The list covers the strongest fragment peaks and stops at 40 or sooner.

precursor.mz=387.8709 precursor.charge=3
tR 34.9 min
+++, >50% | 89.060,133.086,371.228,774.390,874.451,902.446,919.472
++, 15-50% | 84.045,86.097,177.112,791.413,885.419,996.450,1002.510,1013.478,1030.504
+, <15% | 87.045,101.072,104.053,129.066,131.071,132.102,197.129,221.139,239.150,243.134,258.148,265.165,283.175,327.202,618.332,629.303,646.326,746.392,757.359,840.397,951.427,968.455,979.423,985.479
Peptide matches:
  MRARMQQQL | 0.99
Mods: none
Theoretical neutral mass: 1160.5907 Da
Intensity explained: 48%
Bonds covered: 6 of 8
Protein match: Prelamin-A/C (LMNA, P02545)
Position in protein: 348-356
Organism: Homo sapiens
Measured neutral mass: 1160.591 Da
Residues whose order the peaks leave open: M1-R2, A3-R4
Assignments:
Imm-Q-NH3	84.05
Imm-L/I	86.10
Imm-Q	101.07
Imm-M	104.05
y1	132.10
y2-NH3	243.13
b4^2+	258.15
a5	618.33
b5-NH3	629.30
b5	646.33
a6	746.39
b6-NH3	757.36
b6	774.39
y7	874.45
b7-NH3	885.42
b7	902.45
a8	1002.51
b8-NH3	1013.48
b8	1030.50

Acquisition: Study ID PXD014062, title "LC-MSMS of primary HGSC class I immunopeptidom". The sample was taken from Homo sapiens. Experimental condition: material: ovarian tumor tissue; clinical group: high-grade serous ovarian carcinoma; extract: MHC class I immunoprecipitated peptides (W6/32). Digestion: none; peptides measured without protease treatment. Instrument: Q Exactive HF.